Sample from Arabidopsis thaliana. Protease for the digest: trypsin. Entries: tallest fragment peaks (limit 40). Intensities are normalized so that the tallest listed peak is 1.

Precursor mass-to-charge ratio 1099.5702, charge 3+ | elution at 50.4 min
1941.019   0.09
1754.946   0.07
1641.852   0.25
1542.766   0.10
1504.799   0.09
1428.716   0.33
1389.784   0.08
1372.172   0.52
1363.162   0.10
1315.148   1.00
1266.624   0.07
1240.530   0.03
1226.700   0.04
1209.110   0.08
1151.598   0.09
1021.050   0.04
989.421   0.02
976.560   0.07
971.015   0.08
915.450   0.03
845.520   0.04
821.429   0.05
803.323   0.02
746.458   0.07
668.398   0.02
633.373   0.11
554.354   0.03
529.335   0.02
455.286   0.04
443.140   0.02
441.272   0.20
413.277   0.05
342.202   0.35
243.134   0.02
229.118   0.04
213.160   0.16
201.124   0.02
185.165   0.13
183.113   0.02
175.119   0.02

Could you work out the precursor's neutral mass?
With 1.00728 as the proton mass, (m/z − 1.00728) × 3 = 3295.689 Da.

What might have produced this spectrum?
VIEVINPDDDFVWIHDYHLMVLPTFLR (almost certain, 99%)

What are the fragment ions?
y1 (175.119), y5 (633.373), y6 (746.458), y7 (845.520), y8 (976.560), y10 (1226.700), y11 (1389.784), y12 (1504.799), y13 (1641.852), y13^2+ (821.429), y14 (1754.946), y15 (1941.019), y15^2+ (971.015), y18^2+ (1151.598), y19^2+ (1209.110), y20^2+ (1266.624), y21^2+ (1315.148), y22^2+ (1372.172), y23^2+ (1428.716), b2 (213.160), b3 (342.202), b4 (441.272), b5 (554.354), b6 (668.398), y22-18^2+ (1363.162), a2 (185.165), a4 (413.277), int EV-28 (201.124), int EV (229.118), int IE (243.134), int PDDD (443.140), int IEVI (455.286)

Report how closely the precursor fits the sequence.
From the calculated m/z, 1099.5653, an error of +4.5 ppm follows.

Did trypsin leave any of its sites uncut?
None present.